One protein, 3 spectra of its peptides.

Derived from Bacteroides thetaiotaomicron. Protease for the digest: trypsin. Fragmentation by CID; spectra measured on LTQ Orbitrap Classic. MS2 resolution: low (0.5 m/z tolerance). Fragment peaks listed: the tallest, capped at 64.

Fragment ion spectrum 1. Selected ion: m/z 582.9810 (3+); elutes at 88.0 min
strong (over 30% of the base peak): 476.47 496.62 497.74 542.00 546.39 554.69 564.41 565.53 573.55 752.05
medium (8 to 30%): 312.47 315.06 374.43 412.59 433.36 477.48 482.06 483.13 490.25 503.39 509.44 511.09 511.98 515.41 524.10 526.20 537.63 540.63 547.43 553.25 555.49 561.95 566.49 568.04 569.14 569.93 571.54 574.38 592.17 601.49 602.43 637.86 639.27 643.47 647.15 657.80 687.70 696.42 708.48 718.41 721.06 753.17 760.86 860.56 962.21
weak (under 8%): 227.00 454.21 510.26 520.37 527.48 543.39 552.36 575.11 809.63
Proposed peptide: IIEVAINEM[+15.9949]TAITGQK
Confidence: very strong, 99%
Fragment ions:
546.39  y5+
718.41  y7+
497.74  y9++
554.69  y10++
647.15  y12++
696.42  y13++
760.86  y14++
227.00  b2+
526.20  b5+
639.27  b6+
515.41  b9++
601.49  b11++
657.80  b12++
708.48  b13++
433.36  y4+ or y8++
547.43  y5+ isotope

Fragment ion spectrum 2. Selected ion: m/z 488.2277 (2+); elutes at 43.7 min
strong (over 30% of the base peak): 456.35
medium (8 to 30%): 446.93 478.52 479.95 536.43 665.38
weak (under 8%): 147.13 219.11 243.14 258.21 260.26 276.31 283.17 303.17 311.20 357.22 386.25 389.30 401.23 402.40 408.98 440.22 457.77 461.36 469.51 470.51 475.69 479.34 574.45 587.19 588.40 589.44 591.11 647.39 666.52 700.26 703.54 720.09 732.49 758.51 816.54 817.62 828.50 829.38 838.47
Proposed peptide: M[+15.9949]YEFLEK
Confidence: very strong, 99%
Fragment ions:
276.31  y2+
389.30  y3+
536.43  y4+
665.38  y5+
828.50  y6+
311.20  b2+
440.22  b3+
700.26  b5+
829.38  b6+
258.21  y2-H2O+
283.17  a2+
666.52  y5+ isotope

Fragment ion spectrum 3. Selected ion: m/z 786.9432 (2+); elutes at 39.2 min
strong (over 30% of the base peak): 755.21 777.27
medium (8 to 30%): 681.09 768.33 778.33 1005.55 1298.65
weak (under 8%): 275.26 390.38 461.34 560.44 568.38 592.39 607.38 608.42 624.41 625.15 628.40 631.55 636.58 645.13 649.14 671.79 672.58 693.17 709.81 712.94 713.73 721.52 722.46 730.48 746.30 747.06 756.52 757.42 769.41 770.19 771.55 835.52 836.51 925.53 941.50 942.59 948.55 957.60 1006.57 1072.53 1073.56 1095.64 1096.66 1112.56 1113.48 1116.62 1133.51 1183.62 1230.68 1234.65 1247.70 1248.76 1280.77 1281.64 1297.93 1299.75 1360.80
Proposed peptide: IVINQGLGM[+15.9949]AVADKK
Confidence: very strong, 99%
Fragment ions:
275.26  y2+
461.34  y4+
560.44  y5+
631.55  y6+
835.52  y8+
1005.55  y10+
1247.70  y12+
624.41  y12++
681.09  y13++
730.48  y14++
1112.56  b11+
1183.62  b12+
1298.65  b13+
1116.62  y11-NH3+
836.51  y8+ isotope
1006.57  y10+ isotope
1113.48  b11+ isotope
1248.76  y12+ isotope
1299.75  b13+ isotope

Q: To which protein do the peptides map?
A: Large ribosomal subunit protein uL5 (rplE, Q8A488).

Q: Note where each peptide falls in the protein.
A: IVINQGLGMAVADKK (37-51), IIEVAINEMTAITGQK (52-67), MYEFLEK (99-105).

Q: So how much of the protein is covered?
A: They account for 38 of the protein's 185 residues (21%).